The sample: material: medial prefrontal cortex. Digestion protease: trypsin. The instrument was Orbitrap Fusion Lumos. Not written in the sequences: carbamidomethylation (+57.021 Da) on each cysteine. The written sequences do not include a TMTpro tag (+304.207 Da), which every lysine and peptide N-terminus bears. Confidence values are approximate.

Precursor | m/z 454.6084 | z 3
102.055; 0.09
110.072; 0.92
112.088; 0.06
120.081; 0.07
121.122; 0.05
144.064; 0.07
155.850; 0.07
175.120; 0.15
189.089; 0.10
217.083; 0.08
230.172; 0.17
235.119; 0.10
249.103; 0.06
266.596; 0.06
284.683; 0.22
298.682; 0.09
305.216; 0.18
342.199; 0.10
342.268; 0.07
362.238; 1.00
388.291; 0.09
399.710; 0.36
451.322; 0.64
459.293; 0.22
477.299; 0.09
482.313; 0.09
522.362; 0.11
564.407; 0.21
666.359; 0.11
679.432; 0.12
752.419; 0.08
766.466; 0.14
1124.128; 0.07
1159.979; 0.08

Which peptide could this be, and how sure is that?
GPHSDLK 99%

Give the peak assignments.
110.072 is imm. H | 235.119 is int. PH | 298.682 is b3²⁺ | 305.216 is cleaved tag | 342.199 is b4²⁺ | 362.238 is b1 | 399.710 is b5²⁺ | 451.322 is y1 | 459.293 is b2 | 564.407 is y2 | 679.432 is y3 | 766.466 is y4

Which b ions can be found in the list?
b1, b2, b3, b4 and b5.

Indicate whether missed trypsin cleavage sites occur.
None.

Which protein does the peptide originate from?
V-type proton ATPase subunit a (Tcirg1, Q91W06), residues 161 to 167.